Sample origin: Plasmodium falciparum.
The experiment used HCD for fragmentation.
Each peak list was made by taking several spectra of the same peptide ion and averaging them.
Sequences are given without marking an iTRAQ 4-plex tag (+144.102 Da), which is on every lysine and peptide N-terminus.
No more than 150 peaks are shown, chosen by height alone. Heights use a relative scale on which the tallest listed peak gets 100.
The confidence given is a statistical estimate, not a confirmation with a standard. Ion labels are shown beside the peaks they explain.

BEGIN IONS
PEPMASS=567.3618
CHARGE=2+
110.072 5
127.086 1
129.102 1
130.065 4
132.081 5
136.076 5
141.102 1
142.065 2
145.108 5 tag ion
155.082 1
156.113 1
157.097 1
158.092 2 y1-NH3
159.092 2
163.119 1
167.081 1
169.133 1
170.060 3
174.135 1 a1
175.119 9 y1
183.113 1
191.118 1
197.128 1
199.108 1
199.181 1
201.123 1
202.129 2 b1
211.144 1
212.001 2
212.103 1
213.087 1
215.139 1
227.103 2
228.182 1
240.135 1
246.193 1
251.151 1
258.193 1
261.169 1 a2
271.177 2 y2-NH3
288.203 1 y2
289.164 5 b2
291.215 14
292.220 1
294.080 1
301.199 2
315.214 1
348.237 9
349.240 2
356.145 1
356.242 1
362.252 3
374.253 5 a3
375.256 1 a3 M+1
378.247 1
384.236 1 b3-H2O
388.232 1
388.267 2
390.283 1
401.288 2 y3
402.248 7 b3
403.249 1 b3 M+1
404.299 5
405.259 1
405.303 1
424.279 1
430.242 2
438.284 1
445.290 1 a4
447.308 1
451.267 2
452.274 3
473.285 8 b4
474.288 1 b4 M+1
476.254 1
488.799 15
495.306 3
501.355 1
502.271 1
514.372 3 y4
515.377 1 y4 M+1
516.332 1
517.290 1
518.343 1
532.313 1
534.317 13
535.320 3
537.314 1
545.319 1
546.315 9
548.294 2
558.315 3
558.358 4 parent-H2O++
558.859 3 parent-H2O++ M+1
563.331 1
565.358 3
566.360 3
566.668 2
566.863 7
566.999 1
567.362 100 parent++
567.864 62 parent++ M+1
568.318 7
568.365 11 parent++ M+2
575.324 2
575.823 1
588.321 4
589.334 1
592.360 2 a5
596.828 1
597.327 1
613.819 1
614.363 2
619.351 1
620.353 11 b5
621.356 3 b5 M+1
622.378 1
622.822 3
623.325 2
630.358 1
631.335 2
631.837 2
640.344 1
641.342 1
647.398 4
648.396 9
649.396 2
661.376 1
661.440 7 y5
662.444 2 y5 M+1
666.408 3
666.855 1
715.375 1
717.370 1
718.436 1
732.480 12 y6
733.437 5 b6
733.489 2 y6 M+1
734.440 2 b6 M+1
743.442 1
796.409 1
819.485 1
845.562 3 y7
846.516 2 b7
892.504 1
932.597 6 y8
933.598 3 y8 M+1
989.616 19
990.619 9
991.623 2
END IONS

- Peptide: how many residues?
  It has 9 residues.

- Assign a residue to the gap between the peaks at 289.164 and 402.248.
  The spacing comes out at 113.084. That corresponds to leucine or isoleucine (L/I), residue mass 113.084.

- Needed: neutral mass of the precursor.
  Using (m/z − 1.00728) × 2, the mass is 1132.709 Da.

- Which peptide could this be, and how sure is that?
  GSIAFIILR 99%

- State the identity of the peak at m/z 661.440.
  The ion y5 accounts for m/z 661.440: the last 5 residues (FIILR), charge 1+.

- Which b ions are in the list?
  b1, b2, b3, b4, b5, b6 and b7.